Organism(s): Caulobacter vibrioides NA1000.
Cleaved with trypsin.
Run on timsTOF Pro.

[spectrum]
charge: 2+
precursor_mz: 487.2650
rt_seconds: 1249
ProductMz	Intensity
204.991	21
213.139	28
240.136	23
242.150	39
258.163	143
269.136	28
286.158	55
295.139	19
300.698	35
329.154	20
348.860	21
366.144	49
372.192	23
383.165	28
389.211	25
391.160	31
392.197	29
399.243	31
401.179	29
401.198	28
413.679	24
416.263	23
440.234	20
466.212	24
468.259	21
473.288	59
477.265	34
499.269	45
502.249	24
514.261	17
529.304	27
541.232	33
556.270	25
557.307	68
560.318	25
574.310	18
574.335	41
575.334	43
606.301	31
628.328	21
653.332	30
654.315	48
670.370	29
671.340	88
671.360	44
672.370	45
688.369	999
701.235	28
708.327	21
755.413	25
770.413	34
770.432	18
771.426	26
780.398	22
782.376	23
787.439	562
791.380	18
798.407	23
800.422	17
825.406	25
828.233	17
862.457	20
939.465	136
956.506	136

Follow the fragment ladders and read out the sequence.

The precursor appears at m/z 487.2650 with charge 2+; its neutral mass is 972.515 Da.

The y series is read from the C-terminus and starts from water plus a proton (19.018):
y? 416.263: +397.245 = an open gap
y? 473.288: +57.025 = G
y? 574.335: +101.047 = T
y? 688.369: +114.034 = N
y? 787.439: +99.070 = V
From the final y ion to the whole peptide (MH+): 186.08 = W

That gives WVNTG[397.245 Da]; these steps do not settle the rest.

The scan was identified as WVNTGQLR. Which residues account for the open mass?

397.245 = QLR (calculated 397.244)
Peptide mass: 972.514 Da (calculated).

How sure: 99%
Fragment matches: 242.150: int(QL), 258.163: a2, 286.158: b2, 372.192: int(VNTG), 383.165: b3-NH3, 399.243: y3-NH3, 401.179: int(NTGQ), 416.263: y3, 473.288: y4, 541.232: b5-NH3, 557.307: y5-NH3, 574.335: y5, 670.370: y6-H2O, 671.340: y6-NH3, 688.369: y6, 770.413: y7-NH3, 782.376: b7-NH3, 787.439: y7